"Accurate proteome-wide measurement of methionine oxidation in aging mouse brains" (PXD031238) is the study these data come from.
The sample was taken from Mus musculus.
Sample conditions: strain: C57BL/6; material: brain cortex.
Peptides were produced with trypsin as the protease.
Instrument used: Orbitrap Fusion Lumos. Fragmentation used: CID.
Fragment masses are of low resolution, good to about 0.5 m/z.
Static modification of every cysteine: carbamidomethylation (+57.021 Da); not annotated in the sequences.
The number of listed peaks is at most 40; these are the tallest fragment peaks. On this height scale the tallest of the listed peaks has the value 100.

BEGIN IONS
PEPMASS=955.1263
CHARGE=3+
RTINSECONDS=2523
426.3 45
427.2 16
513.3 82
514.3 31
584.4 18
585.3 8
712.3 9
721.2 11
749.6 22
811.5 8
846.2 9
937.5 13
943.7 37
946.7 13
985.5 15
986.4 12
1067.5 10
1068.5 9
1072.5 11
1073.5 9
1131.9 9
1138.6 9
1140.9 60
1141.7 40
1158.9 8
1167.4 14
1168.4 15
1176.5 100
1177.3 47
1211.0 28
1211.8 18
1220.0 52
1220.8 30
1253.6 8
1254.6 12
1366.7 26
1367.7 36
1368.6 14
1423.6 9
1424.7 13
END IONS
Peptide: LPSGPTEAEGQADLGPSTSEQNLASPGPR (fairly high, 90%)
Modifications: none; Mass error: -2.1 ppm; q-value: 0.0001; Protein match: C2 calcium-dependent domain-containing protein 4C (C2cd4c, Q5HZI2); Protein positions: 53-81; Organism: Mus musculus
Annotated peaks: b24++ at 1176.5 | y5 at 513.3 | b23++ at 1140.9 | b25++ at 1220.0 | y4 at 426.3 | y5 M+1 at 514.3 | b14 at 1366.7 | y15++ at 749.6 | y6 at 584.4 | y4 M+1 at 427.2 | y14++ at 721.2 | b11 at 1067.5 | b12 at 1138.6 | b15 at 1423.6 | b18-H2O++ at 846.2 | y6 M+1 at 585.3 | b13 at 1253.6 | y8 at 811.5